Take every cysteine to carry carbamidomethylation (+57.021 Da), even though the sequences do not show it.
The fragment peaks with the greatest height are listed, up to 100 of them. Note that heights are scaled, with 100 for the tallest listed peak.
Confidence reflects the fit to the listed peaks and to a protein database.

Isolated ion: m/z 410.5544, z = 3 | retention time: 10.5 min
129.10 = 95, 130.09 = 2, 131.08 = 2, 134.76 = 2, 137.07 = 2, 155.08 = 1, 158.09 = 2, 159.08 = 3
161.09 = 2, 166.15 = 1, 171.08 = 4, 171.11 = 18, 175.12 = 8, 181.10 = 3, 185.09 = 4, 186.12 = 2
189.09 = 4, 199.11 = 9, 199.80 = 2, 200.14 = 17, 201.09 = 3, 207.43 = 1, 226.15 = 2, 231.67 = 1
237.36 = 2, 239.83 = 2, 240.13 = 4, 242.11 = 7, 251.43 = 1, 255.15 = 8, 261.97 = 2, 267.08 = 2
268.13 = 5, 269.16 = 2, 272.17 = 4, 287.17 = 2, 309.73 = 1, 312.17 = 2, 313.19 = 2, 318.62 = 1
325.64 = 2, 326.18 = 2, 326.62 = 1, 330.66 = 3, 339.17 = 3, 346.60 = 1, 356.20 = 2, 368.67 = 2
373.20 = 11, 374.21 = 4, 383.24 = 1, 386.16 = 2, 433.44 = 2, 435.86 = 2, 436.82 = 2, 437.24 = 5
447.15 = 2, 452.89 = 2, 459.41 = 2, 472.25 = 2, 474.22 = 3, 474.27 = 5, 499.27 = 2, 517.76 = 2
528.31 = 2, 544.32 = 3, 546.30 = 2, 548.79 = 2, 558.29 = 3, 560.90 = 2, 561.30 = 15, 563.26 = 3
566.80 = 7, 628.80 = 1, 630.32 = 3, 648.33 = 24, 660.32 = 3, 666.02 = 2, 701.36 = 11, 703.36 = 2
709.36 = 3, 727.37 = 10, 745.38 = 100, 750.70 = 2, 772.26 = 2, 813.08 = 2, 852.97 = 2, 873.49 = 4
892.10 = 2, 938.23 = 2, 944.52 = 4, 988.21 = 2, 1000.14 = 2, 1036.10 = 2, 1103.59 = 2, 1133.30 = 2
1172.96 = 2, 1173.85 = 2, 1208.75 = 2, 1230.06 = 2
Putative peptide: PTSAKPSSTTPR 0.99
Elemental formula: C51H88N16O19
Precursor mass error: +0.2 ppm
Matched intensity: 56%
Backbone bonds with an ion: 10 of 11
From protein: Microtubule-associated protein 4 (MAP4, P27816)
Location: 908-919
Protein's organism: Homo sapiens
Observed mass: 1228.641 Da
Order not fixed by the main ion series: none
Assigned peaks:
745.38: y7
648.33: y6
171.11: a2
200.14: int(AK)
561.30: y5
373.20: y7^2
727.37: y7-18
199.11: b2
255.15: y2-17
175.12: y1
566.80: y11^2
437.24: y8^2
268.13: b3-18
474.27: y4
272.17: y2
189.09: int(TS)
185.09: int(PS)
171.08: int(TS-18)
944.52: y9
873.49: y8
339.17: b4-18
474.22: int(PSSTT)
181.10: b2-18
558.29: y11-17^2
159.08: int(SA)
630.32: y6-18
226.15: int(KP)
131.08: int(SA-28)
313.19: int(KPS)
161.09: int(TS-28)
158.09: y1-17
356.20: y3-17
269.16: int(SAK-18)
287.17: int(SAK)

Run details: The biological source of the sample is Homo sapiens. Sample details: clinical group: histologically normal; time: fetal; material: ovary; extract: basic reversed-phase peptide fractionation; method: basic reversed-phase fractionation, LTQ Orbitrap Elite; fraction: 09. Peptides were generated by digestion with trypsin. The spectra were recorded with HCD fragmentation.